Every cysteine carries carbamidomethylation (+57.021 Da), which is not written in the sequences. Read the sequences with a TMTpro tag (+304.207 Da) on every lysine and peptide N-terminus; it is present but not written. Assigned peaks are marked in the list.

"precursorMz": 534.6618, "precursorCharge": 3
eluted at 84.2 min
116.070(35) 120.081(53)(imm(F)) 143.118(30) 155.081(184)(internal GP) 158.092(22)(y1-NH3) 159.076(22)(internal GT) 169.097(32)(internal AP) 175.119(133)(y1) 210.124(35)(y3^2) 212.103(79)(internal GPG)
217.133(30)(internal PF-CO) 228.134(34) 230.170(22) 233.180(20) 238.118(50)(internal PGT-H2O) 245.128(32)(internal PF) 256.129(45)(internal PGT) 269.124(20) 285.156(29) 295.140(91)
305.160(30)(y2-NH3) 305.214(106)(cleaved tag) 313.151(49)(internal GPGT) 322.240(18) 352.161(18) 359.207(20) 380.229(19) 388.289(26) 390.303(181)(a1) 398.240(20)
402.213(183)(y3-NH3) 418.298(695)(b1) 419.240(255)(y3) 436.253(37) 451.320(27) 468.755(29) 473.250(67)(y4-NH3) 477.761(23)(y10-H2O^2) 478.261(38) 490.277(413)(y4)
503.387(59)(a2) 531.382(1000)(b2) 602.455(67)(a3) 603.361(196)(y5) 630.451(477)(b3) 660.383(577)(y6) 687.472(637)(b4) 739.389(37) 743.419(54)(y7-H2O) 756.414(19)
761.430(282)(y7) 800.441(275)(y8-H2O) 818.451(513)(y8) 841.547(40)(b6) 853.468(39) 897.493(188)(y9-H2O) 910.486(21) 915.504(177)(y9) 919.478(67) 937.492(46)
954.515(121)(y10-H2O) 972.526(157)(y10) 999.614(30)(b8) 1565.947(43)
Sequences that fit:
1. ILVGPGTGIAPFR: almost certain, 99%
Molecular formula: C69[13C]7H125N17[15N]2O18 | Monoisotopic mass: 1600.9626 Da | Mass error: +0.6 ppm | Matched intensity: 90% | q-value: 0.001 | Neutral mass: 1600.964 Da

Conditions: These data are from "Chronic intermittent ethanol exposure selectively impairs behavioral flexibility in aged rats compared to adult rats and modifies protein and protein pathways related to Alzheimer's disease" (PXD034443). Origin (species): Rattus norvegicus. Recorded for this sample: material: hippocampus; time: aged (70 weeks old at start); tmt mix: ethanol gavage and water gavage rats; fraction: 22. Digested with trypsin. Instrument for these spectra: Q Exactive HF.